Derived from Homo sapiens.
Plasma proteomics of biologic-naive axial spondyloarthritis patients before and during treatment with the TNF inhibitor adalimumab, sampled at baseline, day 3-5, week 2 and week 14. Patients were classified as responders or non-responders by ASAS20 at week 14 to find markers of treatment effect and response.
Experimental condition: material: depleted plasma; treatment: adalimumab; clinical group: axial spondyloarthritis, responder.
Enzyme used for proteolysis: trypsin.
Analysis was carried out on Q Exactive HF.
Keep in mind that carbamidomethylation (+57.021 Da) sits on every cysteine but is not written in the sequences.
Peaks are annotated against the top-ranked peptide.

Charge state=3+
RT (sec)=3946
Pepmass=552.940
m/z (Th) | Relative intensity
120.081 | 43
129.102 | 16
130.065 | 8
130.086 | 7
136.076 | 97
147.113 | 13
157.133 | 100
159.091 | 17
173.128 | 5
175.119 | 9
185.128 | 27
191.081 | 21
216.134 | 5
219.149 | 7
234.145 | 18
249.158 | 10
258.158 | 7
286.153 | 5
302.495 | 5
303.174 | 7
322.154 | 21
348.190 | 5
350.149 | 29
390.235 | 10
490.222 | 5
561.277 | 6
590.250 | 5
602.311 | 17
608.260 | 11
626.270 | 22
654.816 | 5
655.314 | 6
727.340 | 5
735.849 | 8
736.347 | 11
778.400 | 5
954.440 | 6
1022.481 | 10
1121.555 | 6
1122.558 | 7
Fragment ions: y1-H2O = 129.102, y1-NH3 = 130.086, imm Y = 136.076, y1 = 147.113, a2 = 157.133, imm W = 159.091, b2 = 185.128, y2-H2O = 216.134, y2 = 234.145, int(WV-CO) = 258.158, int(WV) = 286.153, int(YW-CO) = 322.154, b3 = 348.190, int(YW) = 350.149, y4 = 390.235, y6-H2O = 608.260, y6 = 626.270, y12^2+ = 655.314
Potential peptides:
- ALYWVNGQVPDGVSK and an aluminium ion in place of three protons (+23.958 Da), position not fixed by the fragments - possible
Precursor neutral mass: 1655.798 Da